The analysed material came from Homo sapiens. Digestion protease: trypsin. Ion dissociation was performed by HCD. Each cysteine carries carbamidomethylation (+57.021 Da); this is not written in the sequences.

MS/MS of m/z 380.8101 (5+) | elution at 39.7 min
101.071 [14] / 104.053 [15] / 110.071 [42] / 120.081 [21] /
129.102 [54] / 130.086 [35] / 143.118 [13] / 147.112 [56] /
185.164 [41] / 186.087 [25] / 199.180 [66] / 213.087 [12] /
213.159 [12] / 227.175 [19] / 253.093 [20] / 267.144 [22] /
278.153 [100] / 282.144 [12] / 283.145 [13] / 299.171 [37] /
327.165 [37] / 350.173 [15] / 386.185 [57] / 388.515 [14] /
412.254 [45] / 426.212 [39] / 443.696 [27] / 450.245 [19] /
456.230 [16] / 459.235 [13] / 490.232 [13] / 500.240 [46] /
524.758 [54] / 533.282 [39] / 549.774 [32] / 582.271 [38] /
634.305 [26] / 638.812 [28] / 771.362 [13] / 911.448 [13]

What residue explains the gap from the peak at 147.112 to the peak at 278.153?
They sit 131.041 apart, and that matches methionine (M) (residue mass 131.040).

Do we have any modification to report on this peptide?
No, there is none to report.

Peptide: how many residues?
The peptide has 17 residues.

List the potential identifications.
LIQGLVLDHGARHPDMK
Posterior probability: 99%

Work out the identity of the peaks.
101.071 [immonium Q], 104.053 [immonium M], 110.071 [immonium H], 129.102 [y1-H2O], 130.086 [y1-NH3], 147.112 [y1], 185.164 [int(LV-CO)], 186.087 [int(QG)], 199.180 [a2], 213.087 [int(PD)], 213.159 [int(LV)], 227.175 [b2], 253.093 [int(DH)], 278.153 [y2], 299.171 [int(IQG)], 350.173 [y9^3], 388.515 [y10^3], 412.254 [b4], 426.212 [y11^3], 456.230 [y8^2], 459.235 [y12^3], 490.232 [y4], 524.758 [y9^2], 582.271 [y10^2], 638.812 [y11^2], 911.448 [y8]